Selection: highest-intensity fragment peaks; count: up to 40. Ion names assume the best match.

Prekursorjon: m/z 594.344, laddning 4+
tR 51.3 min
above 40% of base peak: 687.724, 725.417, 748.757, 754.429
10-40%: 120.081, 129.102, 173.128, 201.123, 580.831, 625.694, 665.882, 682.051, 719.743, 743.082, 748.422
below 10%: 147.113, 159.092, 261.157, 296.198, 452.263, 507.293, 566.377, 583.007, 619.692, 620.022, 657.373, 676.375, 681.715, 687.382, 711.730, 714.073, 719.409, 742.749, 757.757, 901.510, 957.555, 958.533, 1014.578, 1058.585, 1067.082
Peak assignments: imm F (120.081) | y1-H2O (129.102) | y1 (147.113) | imm W (159.092) | a2 (173.128) | b2 (201.123) | y2 (261.157) | b3-H2O (296.198) | y9++ (507.293) | y10++ (580.831) | y15+++ (583.007) | y16+++ (625.694) | y12-NH3++ (657.373) | y12++ (665.882) | y6 (687.382) | y17+++ (687.724) | y18+++ (725.417) | y19+++ (754.429)
Proposed sequence: LSLWQRFLGLFGIRPSKNNK - 99%
Monoisotopic mass: 2373.3434 Da
Matched intensity: 64%
Organism: Akkermansia muciniphila
Neutral mass: 2373.347 Da

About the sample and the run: The sample was prepared from Akkermansia muciniphila ATCC BAA-835. Sample details: strain: MucT (ATCC BAA-835); material: cells; medium: basal medium; treatment: vehicle control; time: 12 h. Proteins were digested with trypsin. The peptide ions were fragmented by HCD; the mass spectrometer was Orbitrap Exploris 480.